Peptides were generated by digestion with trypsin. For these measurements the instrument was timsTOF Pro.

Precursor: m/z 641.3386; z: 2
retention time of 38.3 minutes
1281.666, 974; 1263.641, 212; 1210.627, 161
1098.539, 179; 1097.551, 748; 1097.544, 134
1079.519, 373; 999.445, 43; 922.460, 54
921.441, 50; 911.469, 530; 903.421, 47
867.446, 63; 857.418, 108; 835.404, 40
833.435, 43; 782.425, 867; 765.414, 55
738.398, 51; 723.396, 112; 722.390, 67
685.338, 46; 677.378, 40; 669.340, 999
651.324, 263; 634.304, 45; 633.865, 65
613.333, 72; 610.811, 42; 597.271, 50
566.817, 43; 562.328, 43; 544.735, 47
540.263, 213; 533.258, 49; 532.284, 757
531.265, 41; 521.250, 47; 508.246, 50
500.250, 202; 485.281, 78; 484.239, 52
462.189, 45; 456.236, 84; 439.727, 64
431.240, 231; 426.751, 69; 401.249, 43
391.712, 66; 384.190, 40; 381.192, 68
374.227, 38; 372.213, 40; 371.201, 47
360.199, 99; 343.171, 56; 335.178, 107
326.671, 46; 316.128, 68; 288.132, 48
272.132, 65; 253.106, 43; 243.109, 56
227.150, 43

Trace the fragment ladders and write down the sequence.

The precursor sits at m/z 641.3386 with charge 2+, so the neutral mass is 1280.663 Da.

y series, C-terminal residue first, counted from water plus a proton (19.018):
y(n) 360.199: +341.181 = an unresolved gap
y(n) 431.240: +71.041 = A
y(n) 532.284: +101.044 = T
y(n) 669.340: +137.056 = H
y(n) 782.425: +113.085 = L/I
y(n) 911.469: +129.044 = E
y(n) 1097.551: +186.082 = W
y(n) 1210.627: +113.076 = L/I
From the last y ion up to MH+: 71.04 = A

Here is the b series, read from the N-terminus and starting from a proton (1.007):
b(n) 371.201: +370.194 = an unresolved gap
b(n) 500.250: +129.049 = E
b(n) 613.333: +113.083 = L/I
b(n) 922.460: +309.127 = an unresolved gap
Delta (MH+ - H2O - last b): 341.20 = an unresolved gap

Result: ALWELHTA[gap 341.181], incomplete where a mass is shown. Each L may be isoleucine.

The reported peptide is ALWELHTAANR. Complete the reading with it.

341.181 Da is ANR, whose residues add up to 341.181.
Total: 1280.663 Da calculated, 1280.663 Da from the precursor.

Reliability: 99%
Fragment ions:
* 360.199 = y3
* 431.240 = y4
* 532.284 = y5
* 669.340 = y6
* 335.178 = y6 2+
* 782.425 = y7
* 391.712 = y7 2+
* 911.469 = y8
* 456.236 = y8 2+
* 1097.551 = y9
* 1210.627 = y10
* 371.201 = b3
* 500.250 = b4
* 613.333 = b5
* 922.460 = b8
* 272.132 = y2-NH3
* 343.171 = y3-NH3
* 651.324 = y6-H2O
* 765.414 = y7-NH3
* 1079.519 = y9-H2O
* 540.263 = y9-H2O 2+
* 833.435 = b7-H2O
* 1281.666 = p
* 288.132 = int(WE-CO)
* 316.128 = int(WE)